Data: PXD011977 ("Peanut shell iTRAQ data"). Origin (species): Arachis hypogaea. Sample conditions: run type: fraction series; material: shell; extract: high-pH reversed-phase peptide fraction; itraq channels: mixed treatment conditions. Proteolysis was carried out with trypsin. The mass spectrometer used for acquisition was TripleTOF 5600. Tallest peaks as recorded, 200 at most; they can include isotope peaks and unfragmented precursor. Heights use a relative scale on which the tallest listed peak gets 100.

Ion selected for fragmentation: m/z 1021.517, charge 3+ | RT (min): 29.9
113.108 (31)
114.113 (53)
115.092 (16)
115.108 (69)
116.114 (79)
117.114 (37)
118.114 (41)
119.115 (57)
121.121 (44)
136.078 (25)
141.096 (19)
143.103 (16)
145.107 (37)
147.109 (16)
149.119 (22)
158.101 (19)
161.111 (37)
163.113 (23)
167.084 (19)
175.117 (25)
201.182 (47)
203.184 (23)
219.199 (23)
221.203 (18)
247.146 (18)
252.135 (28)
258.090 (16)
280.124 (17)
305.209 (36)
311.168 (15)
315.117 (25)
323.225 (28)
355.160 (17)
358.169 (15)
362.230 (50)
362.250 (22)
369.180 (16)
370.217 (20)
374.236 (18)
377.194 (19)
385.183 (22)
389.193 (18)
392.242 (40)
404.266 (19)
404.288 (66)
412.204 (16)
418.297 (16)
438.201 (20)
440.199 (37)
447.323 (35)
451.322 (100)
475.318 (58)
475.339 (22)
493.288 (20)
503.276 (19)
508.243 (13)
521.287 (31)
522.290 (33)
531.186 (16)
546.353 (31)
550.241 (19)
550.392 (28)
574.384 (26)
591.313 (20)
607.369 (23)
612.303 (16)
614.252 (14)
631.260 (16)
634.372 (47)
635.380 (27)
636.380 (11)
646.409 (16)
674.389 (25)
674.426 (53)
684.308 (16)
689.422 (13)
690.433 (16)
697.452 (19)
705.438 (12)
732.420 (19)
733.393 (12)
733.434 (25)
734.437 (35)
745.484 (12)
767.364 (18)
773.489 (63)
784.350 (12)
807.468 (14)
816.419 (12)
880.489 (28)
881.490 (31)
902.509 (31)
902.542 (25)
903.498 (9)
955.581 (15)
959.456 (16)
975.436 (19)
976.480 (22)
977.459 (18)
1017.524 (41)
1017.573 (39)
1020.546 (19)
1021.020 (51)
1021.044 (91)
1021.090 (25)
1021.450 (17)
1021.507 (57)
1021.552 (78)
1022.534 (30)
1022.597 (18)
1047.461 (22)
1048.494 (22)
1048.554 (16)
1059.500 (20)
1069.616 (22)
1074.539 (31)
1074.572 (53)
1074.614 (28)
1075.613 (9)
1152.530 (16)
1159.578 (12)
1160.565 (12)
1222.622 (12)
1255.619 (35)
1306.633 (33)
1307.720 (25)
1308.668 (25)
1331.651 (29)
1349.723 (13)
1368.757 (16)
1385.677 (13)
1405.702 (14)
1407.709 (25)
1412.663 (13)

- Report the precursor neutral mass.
  3061.529 Da, where the mass equals 3 times (m/z − 1.00728).

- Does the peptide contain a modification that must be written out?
  Yes, an iTRAQ 8-plex tag on the N-terminus, carbamidomethylation on C10 and an iTRAQ 8-plex tag on K24.

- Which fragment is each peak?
  m/z 451.322: y1 +K[iTRAQ8plex]
m/z 550.392: y2 +V
m/z 697.452: y3 +F
m/z 955.581: y6 +SGN
m/z 1069.616: y8 +GG
m/z 1255.619: y10 +GE
m/z 1368.757: y11 +I
m/z 404.288: b1 +[iTRAQ8plex]-V
m/z 475.318: b2 +A
m/z 546.353: b3 +A
m/z 674.426: b4 +Q
m/z 773.489: b5 +V
m/z 902.509: b6 +E
m/z 1017.573: b7 +D
m/z 1074.572: b8 +G
m/z 1331.651: b10 +PC[Carbamidomethyl]
m/z 591.313: y9-NH3++
m/z 447.323: a2
m/z 745.484: a5
m/z 315.117: GPC[Carbamidomethyl] internal
m/z 370.217: AAQV internal
m/z 136.078: Imm-Y
m/z 113.108: tag reporter
m/z 114.113: tag reporter
m/z 115.108: tag reporter
m/z 116.114: tag reporter
m/z 117.114: tag reporter
m/z 118.114: tag reporter
m/z 119.115: tag reporter
m/z 121.121: tag reporter
m/z 903.498: b6 M+1

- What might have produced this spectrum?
  - [iTRAQ8plex]-VAAQVEDGPC[Carbamidomethyl]VTYIGEGGSGNFVK[iTRAQ8plex], probability 99%

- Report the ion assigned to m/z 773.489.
  What appears at m/z 773.489 is b5, namely the first 5 residues (VAAQV), charge 1+.

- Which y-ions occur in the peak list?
  y1, y2, y3, y6, y8, y10 and y11.

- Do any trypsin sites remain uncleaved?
  Zero missed sites.